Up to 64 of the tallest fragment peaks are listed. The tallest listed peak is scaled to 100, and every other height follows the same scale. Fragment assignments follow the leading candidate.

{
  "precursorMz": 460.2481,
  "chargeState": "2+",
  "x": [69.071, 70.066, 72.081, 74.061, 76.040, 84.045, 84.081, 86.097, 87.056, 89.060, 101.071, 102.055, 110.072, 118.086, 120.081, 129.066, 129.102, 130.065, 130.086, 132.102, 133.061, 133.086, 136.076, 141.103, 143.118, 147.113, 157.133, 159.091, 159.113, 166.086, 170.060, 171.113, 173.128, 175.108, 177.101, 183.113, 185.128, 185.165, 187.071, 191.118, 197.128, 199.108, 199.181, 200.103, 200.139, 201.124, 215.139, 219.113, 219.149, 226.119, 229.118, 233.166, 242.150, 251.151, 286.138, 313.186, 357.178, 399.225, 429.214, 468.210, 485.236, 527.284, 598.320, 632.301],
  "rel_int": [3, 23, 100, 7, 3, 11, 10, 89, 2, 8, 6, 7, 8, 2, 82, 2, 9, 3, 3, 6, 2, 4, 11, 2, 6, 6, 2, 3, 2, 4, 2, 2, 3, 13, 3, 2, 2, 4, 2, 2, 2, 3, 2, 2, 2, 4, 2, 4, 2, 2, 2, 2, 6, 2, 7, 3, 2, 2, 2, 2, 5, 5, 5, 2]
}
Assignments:
76.04	y1 +G
175.11	y2 +V
171.11	b2 +IG
286.14	b3 +D
399.23	b4 +L
527.28	b5 +Q
598.32	b6 +A
143.12	a2
191.12	internal AF-CO
200.10	internal QA
201.12	internal DL-CO
219.11	internal AF
229.12	internal DL
242.15	internal LQ
313.19	internal LQA
357.18	internal DLQ
72.08	immonium V
84.05	immonium Q-NH3
86.10	immonium L/I
101.07	immonium Q
120.08	immonium F
Match: IGDLQAFVG
Chance of being right: 0.80
Could also be: none found

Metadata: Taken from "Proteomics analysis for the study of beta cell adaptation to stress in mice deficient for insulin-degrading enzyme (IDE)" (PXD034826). The biological source of the sample is Mus musculus. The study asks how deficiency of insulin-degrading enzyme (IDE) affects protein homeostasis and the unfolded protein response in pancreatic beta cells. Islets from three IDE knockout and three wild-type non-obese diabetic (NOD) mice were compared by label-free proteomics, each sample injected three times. The peptides result from digestion with trypsin. The spectra were recorded on timsTOF. Multiply charged fragments may be listed at their singly charged m/z, since the data were charge-deconvoluted.